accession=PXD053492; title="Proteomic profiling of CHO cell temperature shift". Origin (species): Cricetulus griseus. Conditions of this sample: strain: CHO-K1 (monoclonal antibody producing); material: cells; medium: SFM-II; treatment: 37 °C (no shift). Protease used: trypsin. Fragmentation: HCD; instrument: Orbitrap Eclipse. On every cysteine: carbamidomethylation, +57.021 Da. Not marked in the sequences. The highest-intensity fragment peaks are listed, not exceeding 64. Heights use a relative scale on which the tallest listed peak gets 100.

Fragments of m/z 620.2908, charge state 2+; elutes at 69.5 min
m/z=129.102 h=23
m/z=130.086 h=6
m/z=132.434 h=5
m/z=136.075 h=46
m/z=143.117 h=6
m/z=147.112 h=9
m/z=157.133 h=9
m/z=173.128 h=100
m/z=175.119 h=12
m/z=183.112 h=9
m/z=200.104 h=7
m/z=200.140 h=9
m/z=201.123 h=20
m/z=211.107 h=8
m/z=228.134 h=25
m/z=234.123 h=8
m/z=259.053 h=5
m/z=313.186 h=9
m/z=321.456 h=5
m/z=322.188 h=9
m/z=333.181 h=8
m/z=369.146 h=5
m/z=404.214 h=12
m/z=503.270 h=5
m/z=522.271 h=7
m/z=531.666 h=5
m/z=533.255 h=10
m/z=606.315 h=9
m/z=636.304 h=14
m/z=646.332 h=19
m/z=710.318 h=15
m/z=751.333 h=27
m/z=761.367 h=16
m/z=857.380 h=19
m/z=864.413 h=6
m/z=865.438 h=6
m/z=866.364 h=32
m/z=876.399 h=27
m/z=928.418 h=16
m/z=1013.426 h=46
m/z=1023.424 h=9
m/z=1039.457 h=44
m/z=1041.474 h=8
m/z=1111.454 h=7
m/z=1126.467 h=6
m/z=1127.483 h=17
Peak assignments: y1 +K at 147.112 | y3 +GE at 333.181 | y4 +A at 404.214 | y5 +E at 533.255 | y7 +DI at 761.367 | y8 +D at 876.399 | y9 +Y at 1039.457 | b2 +SL at 201.123 | y1-H2O at 129.102 | y1-NH3 at 130.086 | b2-H2O at 183.112 | a2 at 173.128 | Imm-Y at 136.075
Potential peptides:
  SLYDDIEAGEK	very high
Modifications: none; Calculated monoisotopic mass: 1238.5667 Da; Matched intensity: 46%; Bonds covered: 7 of 10; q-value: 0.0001; Precursor neutral mass: 1238.567 Da